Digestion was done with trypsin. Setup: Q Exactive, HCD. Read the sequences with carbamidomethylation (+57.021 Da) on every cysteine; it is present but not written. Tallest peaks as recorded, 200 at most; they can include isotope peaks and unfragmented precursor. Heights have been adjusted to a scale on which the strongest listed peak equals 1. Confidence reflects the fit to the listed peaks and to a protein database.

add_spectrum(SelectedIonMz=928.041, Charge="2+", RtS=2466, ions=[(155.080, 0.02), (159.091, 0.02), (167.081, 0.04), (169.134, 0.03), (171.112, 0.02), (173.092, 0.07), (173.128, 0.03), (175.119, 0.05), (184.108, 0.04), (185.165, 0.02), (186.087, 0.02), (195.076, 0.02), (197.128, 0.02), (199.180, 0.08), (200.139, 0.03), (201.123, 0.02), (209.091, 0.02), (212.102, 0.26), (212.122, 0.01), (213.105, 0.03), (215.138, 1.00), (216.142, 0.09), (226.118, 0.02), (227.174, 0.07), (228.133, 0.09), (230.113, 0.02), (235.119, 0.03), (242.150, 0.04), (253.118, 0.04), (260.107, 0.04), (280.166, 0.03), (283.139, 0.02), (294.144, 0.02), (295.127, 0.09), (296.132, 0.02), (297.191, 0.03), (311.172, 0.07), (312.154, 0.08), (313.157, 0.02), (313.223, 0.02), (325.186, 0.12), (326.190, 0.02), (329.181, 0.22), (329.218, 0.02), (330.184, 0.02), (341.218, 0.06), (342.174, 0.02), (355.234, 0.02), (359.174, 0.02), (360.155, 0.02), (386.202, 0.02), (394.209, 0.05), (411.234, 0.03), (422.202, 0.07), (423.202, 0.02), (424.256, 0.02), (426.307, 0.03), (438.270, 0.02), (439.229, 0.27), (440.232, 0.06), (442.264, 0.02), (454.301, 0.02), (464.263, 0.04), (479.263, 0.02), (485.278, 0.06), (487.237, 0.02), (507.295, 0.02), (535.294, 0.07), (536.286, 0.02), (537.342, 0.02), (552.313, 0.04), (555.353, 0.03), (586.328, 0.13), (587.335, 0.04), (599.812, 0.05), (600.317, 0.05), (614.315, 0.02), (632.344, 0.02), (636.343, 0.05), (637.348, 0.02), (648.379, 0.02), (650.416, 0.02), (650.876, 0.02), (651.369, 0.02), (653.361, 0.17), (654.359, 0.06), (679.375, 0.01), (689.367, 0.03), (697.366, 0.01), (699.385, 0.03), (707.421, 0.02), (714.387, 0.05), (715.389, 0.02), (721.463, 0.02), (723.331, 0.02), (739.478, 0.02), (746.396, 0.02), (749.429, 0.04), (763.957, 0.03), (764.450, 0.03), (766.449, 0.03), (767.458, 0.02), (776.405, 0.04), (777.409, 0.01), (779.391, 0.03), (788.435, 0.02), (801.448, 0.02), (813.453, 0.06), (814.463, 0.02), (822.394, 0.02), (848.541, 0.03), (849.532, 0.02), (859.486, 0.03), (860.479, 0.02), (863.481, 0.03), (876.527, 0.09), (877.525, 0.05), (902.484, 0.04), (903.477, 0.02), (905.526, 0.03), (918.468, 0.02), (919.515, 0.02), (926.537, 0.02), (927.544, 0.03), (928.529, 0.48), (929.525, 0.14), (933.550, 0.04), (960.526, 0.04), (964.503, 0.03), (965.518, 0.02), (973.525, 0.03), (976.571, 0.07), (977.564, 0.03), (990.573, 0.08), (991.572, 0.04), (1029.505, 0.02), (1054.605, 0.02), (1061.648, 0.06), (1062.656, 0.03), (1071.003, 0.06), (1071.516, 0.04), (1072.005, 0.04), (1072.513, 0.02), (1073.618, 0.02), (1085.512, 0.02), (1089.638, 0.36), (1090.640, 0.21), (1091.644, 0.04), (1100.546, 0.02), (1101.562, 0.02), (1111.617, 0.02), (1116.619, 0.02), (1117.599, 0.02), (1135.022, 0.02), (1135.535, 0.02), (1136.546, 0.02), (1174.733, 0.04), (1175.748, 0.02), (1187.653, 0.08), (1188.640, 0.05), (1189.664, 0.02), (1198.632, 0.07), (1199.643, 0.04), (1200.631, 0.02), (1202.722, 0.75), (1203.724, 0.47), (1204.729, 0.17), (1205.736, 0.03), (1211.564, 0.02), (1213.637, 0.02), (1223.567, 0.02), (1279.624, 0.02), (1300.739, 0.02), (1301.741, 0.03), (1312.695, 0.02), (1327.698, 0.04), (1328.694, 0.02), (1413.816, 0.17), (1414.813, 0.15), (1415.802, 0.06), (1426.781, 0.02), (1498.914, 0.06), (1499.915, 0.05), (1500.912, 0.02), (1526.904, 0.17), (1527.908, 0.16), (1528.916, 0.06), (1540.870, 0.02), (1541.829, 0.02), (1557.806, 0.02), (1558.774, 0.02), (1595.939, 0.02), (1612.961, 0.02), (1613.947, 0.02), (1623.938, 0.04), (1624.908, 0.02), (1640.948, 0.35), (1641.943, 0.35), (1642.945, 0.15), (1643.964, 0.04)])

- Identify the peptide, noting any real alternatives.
  1) LLAGVTIAHGGVLPNINPV (very high)

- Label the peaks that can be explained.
  173.128: VT-CO internal
184.108: PN-CO internal
197.128: y2-H2O
199.180: a2
200.139: NI-CO internal
201.123: VT internal
212.102: PN internal
213.105: PN internal iso1
215.138: y2
216.142: y2 iso1
227.174: b2
228.133: NI internal
242.150: LAG internal
311.172: y3-H2O
312.154: y3-NH3
313.157: y3-NH3 iso1
325.186: LPN internal
326.190: LPN internal iso1
329.181: y3
330.184: y3 iso1
341.218: LAGV internal
342.174: NIN internal
355.234: b4
424.256: y4-H2O
426.307: a5
438.270: LPNI internal
439.229: PNIN internal
440.232: PNIN internal iso1
442.264: y4
454.301: b5
536.286: PNINP internal
537.342: b6-H2O
555.353: b6
636.343: y6-NH3
637.348: y6-NH3 iso1
650.416: b7-H2O
650.876: y13^2
653.361: y6
654.359: y6 iso1
707.421: b15^2
721.463: b8-H2O
739.478: b8
763.957: b16^2
766.449: y7
767.458: y7 iso1
876.527: b9
877.525: b9 iso1
933.550: b10
990.573: b11
991.572: b11 iso1
1061.648: a12
1062.656: a12 iso1
1089.638: b12
1090.640: b12 iso1
1091.644: b12 iso2
1116.619: y11
1174.733: a13
1187.653: y12
1202.722: b13
1203.724: b13 iso1
1204.729: b13 iso2
1205.736: b13 iso3
1300.739: y13
1301.741: y13 iso1
1413.816: b15
1414.813: b15 iso1
1498.914: a16
1499.915: a16 iso1
1500.912: a16 iso2
1526.904: b16
1527.908: b16 iso1
1528.916: b16 iso2
1612.961: a17
1623.938: b17-NH3
1640.948: b17
1641.943: b17 iso1
1642.945: b17 iso2

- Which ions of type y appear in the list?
  y2, y3, y4, y6, y7, y11, y12 and y13.

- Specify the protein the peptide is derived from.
  Histone H2A (LOC104219969, A0A1U7W339, Nicotiana sylvestris), residues 100 to 118; number of other genes with the same peptide: 1.

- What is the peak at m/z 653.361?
  m/z 653.361 corresponds to y6, i.e. the last 6 residues (PNINPV), charge 1+.

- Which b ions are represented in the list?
  b2, b4, b5, b6, b8, b9, b10, b11, b12, b13, b15, b16 and b17.